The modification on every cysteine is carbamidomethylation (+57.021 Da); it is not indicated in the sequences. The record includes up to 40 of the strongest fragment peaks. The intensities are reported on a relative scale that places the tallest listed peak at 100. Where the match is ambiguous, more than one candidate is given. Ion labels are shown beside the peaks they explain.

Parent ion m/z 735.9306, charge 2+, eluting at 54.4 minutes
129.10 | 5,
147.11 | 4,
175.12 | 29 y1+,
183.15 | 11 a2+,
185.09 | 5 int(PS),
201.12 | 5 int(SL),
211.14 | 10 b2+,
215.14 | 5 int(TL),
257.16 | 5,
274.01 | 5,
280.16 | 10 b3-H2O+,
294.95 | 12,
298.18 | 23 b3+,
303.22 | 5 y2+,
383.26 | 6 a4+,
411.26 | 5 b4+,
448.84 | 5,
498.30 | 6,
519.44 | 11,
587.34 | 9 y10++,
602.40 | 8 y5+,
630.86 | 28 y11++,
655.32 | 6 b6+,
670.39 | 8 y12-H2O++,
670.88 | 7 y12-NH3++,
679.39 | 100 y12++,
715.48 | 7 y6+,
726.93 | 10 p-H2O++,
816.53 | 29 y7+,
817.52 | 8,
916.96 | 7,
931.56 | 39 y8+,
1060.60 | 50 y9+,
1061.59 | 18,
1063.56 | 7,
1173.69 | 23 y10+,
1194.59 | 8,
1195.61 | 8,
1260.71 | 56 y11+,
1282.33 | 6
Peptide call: LPSLEDTLSLVKR (very high, 99%)
Formula: C65H115N17O21; Backbone bonds with an ion: 10 of 12; Protein: tRNA-dihydrouridine(20) synthase [NAD(P)+]-like (DUS2, Q9NX74); Location: 159-171; Species: Homo sapiens

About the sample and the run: The sample was obtained from Homo sapiens. MS/MS fragmentation: HCD.